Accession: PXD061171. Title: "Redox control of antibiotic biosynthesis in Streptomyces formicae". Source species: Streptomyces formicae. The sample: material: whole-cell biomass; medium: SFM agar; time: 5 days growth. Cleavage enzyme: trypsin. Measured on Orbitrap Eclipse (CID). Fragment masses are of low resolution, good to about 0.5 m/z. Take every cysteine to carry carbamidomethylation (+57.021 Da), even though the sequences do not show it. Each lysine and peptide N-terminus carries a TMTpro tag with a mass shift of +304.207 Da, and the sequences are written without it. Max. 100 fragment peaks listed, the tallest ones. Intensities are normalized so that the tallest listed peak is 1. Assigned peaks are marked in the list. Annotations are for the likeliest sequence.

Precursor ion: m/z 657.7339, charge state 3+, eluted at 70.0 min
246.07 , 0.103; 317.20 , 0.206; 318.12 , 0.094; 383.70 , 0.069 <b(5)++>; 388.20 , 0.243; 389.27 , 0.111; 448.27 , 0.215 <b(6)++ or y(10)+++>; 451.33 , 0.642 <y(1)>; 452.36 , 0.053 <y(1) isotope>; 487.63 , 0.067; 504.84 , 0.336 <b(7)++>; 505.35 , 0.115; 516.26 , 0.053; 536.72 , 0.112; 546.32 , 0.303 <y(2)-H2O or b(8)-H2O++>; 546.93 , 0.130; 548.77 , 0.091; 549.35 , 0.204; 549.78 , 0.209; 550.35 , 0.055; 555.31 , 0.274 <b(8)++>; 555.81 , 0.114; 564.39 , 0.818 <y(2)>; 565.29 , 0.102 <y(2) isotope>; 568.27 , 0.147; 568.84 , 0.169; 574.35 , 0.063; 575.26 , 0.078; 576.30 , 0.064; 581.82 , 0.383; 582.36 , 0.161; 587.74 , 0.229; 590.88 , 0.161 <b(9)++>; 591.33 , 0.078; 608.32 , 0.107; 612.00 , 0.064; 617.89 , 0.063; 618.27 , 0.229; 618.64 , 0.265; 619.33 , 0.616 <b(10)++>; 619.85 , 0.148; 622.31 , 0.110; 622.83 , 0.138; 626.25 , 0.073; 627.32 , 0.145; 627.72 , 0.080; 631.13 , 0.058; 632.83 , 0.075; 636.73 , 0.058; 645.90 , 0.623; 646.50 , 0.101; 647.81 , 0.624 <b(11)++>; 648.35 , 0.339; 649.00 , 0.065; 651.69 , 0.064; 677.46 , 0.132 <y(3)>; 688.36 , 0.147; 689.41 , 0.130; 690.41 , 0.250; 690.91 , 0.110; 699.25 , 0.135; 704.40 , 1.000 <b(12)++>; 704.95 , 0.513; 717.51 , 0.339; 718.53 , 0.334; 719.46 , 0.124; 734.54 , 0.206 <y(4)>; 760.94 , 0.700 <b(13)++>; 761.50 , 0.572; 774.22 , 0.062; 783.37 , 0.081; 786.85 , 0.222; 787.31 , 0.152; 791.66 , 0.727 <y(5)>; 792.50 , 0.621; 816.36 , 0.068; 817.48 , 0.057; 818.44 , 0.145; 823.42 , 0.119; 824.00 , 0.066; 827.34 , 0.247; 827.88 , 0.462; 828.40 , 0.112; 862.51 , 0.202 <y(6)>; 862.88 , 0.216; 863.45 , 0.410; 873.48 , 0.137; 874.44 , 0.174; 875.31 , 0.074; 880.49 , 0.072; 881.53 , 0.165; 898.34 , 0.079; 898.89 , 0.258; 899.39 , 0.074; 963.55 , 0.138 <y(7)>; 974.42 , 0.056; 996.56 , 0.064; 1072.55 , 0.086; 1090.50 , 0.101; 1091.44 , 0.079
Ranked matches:
* VGAPHELTAGGLIK, very high
Mods: only the fixed ones; Chemical formula: C77[13C]14H153N19[15N]4O24; Mass error: -0.6 ppm; Explained intensity: 36%; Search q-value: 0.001; Organism: Streptomyces formicae; Neutral mass: 1970.180 Da; Order not shown by the fragments: V1-H5, E6-L7